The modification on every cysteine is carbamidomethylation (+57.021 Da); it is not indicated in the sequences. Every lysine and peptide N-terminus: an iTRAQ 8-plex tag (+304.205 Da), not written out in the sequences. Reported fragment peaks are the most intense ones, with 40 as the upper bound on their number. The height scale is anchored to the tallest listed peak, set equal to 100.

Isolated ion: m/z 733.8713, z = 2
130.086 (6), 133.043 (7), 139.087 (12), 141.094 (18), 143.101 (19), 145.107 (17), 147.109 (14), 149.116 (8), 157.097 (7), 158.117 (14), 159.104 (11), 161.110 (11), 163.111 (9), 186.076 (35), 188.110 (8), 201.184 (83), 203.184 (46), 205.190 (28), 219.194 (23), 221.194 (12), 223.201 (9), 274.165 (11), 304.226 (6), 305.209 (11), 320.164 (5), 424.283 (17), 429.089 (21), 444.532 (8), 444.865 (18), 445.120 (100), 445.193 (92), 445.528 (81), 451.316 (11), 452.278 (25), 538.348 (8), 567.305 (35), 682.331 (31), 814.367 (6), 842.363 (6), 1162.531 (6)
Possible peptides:
1) FDDCSSK (90%)
Monoisotopic mass: 1465.7333 Da; Precursor error: -3.5 ppm; Backbone bonds with an ion: 6 of 6; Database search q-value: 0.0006; Protein match: Probable ATP-dependent RNA helicase DHX40 (Dhx40, Q5XI69); Observed mass: 1465.728 Da; Order not fixed by the main ion series: none
Peak assignments:
m/z 133.043: imm(C(cam))
m/z 305.209: intact tag
m/z 424.283: a1
m/z 451.316: y1
m/z 452.278: b1
m/z 538.348: y2
m/z 567.305: b2
m/z 682.331: b3
m/z 814.367: a4
m/z 842.363: b4

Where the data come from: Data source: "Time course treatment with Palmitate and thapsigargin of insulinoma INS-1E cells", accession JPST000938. Organism: Rattus rattus. Recorded for this sample: material: INS-1E insulinoma cells; strain: INS-1E. The protease used was trypsin. Measured on LTQ Orbitrap Velos (HCD).